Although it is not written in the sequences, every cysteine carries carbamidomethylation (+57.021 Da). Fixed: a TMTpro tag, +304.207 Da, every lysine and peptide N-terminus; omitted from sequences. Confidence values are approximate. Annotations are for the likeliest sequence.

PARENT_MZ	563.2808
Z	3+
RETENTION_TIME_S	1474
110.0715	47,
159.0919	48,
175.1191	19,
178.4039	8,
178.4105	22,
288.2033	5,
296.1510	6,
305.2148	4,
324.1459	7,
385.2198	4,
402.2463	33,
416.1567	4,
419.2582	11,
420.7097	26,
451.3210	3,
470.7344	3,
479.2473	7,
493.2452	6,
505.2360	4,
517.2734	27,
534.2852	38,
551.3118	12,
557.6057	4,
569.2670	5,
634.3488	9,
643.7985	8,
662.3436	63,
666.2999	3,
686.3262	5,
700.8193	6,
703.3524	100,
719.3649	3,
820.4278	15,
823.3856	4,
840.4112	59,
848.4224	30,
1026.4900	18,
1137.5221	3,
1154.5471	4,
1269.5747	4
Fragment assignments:
110.07  imm(H)
159.09  imm(W)
175.12  y1
288.20  y2
296.15  int. WH-CO
305.21  whole tag
324.15  int. WH
385.22  y3-NH3
402.25  y3
416.16  int. WDN
419.26  b1
420.71  y6²⁺
493.25  b5²⁺
505.24  y7-NH3²⁺
517.27  y4
534.29  b2
557.61  prec-NH3³⁺
569.27  y8-NH3²⁺
634.35  a3
643.80  b7²⁺
662.34  b3
686.33  y5-NH3
700.82  b8²⁺
703.35  y5
820.43  a4
823.39  y6-NH3
840.41  y6
848.42  b4
1026.49  y7
1137.52  y8-NH3
1154.55  y8
1269.57  y9
Leading candidate: NDQWHWDNIR, near certain
Modifications: only the fixed ones | Mass error: +1.1 ppm | Backbone bonds with an ion: 9 of 9 | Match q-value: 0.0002 | Protein: Rho-associated protein kinase 2 (ROCK2, O75116) | Precursor neutral mass: 1686.821 Da | Order not fixed by the main ion series: none

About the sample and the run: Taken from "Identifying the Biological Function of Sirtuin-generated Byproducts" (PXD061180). The sample was obtained from Homo sapiens. The sample: strain: HCT116; material: cell lysate; extract: soluble fraction after 48-58 °C heat gradient; multiplexed treatments: water control, O-acetyl-ADP-ribose, ADP-ribose, nicotinamide, NAD, AMP (1 mM each). Enzyme: trypsin. Tandem mass spectra were obtained on Orbitrap Fusion Lumos by means of HCD fragmentation.